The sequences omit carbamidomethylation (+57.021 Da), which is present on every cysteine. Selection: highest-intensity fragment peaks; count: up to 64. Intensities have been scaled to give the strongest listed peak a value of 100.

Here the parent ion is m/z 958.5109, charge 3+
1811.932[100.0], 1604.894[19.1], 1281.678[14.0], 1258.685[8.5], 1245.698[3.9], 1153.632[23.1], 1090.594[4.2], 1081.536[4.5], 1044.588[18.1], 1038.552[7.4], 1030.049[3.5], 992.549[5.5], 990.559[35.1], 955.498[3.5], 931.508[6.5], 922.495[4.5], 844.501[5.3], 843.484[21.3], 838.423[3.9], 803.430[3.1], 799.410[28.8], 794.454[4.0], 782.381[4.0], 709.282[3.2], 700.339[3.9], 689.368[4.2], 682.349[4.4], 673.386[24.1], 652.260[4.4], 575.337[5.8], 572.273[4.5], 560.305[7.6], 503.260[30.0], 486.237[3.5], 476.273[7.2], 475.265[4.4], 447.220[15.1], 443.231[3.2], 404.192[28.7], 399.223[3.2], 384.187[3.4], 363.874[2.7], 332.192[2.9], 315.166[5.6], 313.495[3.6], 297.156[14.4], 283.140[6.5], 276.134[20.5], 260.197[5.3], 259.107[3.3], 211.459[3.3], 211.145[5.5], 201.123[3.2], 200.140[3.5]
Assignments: y3 +QGK at 332.19 | y4 +D at 447.22 | y5 +L at 560.31 | y6 +L at 673.39 | y8 +GI at 843.48 | y9 +F at 990.56 | y10 +Y at 1153.63 | y11 +Q at 1281.68 | y14 +PLL at 1604.89 | b2 +FQ at 276.13 | b3 +Q at 404.19 | b4 +V at 503.26 | b7 +PAQ at 799.41 | b10 +PGQ at 1081.54 | y3-NH3 at 315.17 | y12-NH3++ at 689.37 | b2-NH3 at 259.11 | b4-NH3 at 486.24 | b7-NH3 at 782.38 | a4 at 475.27 | internal-PL at 211.15 | internal-QPG at 283.14 | internal-PAQ at 297.16 | internal-PGQT at 384.19 | internal-TSPL at 399.22
Putative peptide: FQQVPAQPGQTSPLLQYFGILLDQGK
Estimated probability: 99%
Modified residues: none
Elemental formula: C133H205N33O38
Mass error: -0.5 ppm
Intensity explained: 58%
Bonds covered: 14 of 25
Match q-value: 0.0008
Precursor neutral mass: 2872.511 Da

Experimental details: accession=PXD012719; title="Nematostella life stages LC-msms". The analysed material came from Nematostella vectensis. Proteolysis was carried out with trypsin. Acquisition was done on Q Exactive. Multiply charged fragments may be listed at their singly charged m/z, since the data were charge-deconvoluted.